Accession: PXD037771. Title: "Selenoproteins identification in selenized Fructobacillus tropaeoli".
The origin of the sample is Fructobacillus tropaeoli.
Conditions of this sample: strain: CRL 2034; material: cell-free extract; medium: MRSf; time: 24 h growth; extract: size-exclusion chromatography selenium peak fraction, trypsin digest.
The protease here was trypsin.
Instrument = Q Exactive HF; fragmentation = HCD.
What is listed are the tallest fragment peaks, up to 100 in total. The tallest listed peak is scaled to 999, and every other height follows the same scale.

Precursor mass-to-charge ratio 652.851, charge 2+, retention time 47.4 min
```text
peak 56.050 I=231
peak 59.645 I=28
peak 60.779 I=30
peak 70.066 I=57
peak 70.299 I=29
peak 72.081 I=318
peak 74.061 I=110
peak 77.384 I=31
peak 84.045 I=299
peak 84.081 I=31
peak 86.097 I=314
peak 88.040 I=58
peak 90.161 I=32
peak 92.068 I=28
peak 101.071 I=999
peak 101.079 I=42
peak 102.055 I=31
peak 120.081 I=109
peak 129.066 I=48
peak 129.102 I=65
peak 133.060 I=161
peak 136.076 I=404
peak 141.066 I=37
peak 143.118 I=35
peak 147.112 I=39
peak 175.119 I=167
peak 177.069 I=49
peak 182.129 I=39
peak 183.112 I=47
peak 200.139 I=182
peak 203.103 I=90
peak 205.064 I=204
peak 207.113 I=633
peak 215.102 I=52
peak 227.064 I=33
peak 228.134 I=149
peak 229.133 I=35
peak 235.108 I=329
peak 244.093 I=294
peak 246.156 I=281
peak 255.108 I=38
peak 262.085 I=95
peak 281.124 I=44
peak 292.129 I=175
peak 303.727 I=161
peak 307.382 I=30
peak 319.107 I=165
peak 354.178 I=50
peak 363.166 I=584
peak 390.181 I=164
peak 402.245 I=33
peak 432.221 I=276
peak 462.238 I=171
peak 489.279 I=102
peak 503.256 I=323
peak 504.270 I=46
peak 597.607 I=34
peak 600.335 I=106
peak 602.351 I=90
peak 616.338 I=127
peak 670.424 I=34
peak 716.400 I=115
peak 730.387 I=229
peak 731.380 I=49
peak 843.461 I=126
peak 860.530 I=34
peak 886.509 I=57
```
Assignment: AYQVLNLAGEAR
Confidence: near certain, 99%
Elemental formula: C57H93N17O18 | Matched intensity: 65% | Backbone bonds with an ion: 9 of 11 | Source protein: D-alanine--D-alanine ligase (ddl, A0A3F3HAI6) | Protein positions: 291-302 | Protein's organism: Fructobacillus tropaeoli | Measured neutral mass: 1303.687 Da
Peak annotations: 175.12 [y_1] | 246.16 [y_2] | 432.22 [y_4] | 503.26 [y_5] | 616.34 [y_6] | 730.39 [y_7] | 843.46 [y_8] | 235.11 [b_2] | 363.17 [b_3] | 462.24 [b_4] | 229.13 [y_2-NH3] | 207.11 [a_2] | 129.07 [int AG] | 200.14 [int QV-CO] | 228.13 [int QV] | 292.13 [int YQ] | 72.08 [Imm-V] | 84.05 [Imm-E-H2O] | 86.10 [Imm-L/I] | 101.07 [Imm-Q] | 102.06 [Imm-E] | 136.08 [Imm-Y]